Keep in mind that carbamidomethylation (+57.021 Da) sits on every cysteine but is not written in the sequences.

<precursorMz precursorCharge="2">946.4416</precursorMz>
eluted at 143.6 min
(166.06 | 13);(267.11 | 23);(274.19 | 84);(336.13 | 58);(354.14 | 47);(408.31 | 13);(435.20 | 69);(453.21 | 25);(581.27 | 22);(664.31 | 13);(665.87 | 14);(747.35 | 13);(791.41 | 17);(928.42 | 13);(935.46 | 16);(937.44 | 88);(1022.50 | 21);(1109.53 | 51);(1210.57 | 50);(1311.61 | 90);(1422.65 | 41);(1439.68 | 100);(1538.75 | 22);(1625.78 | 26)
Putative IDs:
#1 [+27.9949]-HTSVQTTSSGSGPFTDVR (90%)
Mods: formylation on the N-terminus; Chemical formula: C78H122N24O31; Theoretical neutral mass: 1890.8708 Da; Precursor mass error: -1.1 ppm; Bonds covered: 11 of 17; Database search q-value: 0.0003; Protein match: Fibronectin (FN1, P02751); Residues: 273-290; Taxon: Homo sapiens; Residues the ladder does not order: G10-S11, G12-D16, V17-R18
Explained peaks: 274.19 is y2 +VR, 791.41 is y7, 935.46 is y9 +GS, 1022.50 is y10 +S, 1109.53 is y11 +S, 1210.57 is y12 +T, 1311.61 is y13 +T, 1439.68 is y14 +Q, 1538.75 is y15 +V, 1625.78 is y16 +S, 166.06 is b1 +[+27.9949]-H, 267.11 is b2 +T, 354.14 is b3 +S, 453.21 is b4 +V, 581.27 is b5 +Q, 1422.65 is y14-NH3, 336.13 is b3-H2O, 435.20 is b4-H2O, 664.31 is b6-H2O, 937.44 is precursor-H2O++

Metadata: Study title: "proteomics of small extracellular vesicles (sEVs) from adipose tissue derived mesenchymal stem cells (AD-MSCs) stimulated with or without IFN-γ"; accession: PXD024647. The material is from Homo sapiens. Recorded for this sample: strain: adipose tissue-derived mesenchymal stem cells (passage 4); material: small extracellular vesicles from culture supernatant; treatment: none (control); medium: serum-free advanced DMEM with GlutaMAX; time: 48 h conditioning; extract: ultracentrifugation-enriched small extracellular vesicles, tryptic digest. The protease here was trypsin. These spectra were measured on Q Exactive HF.